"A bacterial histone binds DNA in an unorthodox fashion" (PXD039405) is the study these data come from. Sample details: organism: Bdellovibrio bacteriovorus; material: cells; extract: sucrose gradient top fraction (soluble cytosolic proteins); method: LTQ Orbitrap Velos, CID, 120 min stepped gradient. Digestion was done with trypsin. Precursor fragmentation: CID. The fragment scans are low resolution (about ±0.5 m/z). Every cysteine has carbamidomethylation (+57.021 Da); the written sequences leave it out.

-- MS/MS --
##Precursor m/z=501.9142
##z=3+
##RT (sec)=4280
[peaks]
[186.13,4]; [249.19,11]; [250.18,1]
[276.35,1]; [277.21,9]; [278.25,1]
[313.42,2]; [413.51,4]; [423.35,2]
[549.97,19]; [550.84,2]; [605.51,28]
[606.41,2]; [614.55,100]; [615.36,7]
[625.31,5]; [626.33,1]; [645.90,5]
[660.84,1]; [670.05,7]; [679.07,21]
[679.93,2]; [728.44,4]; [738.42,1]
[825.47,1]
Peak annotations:
- y6, 625.31
- y7 +I, 738.42
- y8 +S, 825.47
- y8++, 413.51
- y10++ +LC, 549.97
- y11++ +E, 614.55
- y12++ +E, 679.07
- b2 +FE, 277.21
- y11-H2O++, 605.51
- a2, 249.19
- y6 isotope, 626.33
Peptide call: FEELCSIHGGNLK, good
Theoretical neutral mass: 1502.7188 Da
Error: +1.3 ppm
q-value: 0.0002
Taxon: Bdellovibrio bacteriovorus